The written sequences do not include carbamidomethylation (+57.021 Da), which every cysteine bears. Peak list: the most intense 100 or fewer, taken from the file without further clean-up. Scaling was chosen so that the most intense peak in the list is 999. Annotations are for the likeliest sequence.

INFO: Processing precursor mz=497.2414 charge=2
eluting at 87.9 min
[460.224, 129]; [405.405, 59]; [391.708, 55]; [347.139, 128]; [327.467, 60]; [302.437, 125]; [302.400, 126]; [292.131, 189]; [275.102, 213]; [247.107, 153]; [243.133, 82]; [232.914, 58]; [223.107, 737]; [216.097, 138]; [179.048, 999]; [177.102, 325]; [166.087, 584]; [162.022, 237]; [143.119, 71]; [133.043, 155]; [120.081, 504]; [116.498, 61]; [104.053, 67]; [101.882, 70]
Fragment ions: 179.05 y1, 292.13 y2, 216.10 b2, 347.14 b3, 460.22 b4, 104.05 immonium M, 133.04 immonium C(cam)
Proposed sequence: NTMILEIC (almost certain, 99%)
PTMs: only the fixed ones; Intensity explained: 34%; Bond coverage: 5 of 7; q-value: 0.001; Source protein: Complement C3 (C3, P01024); Position in protein: 1382-1389; Species: Homo sapiens; Measured neutral mass: 992.468 Da; Termini: one end was not made by the enzyme

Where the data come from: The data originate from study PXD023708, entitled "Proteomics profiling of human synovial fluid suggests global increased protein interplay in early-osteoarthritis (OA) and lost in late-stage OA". The sample originates from Homo sapiens. Experimental condition: material: synovial fluid; clinical group: knee osteoarthritis. Proteins were proteolysed with trypsin. Acquisition details: instrument Q Exactive HF-X, fragmentation HCD.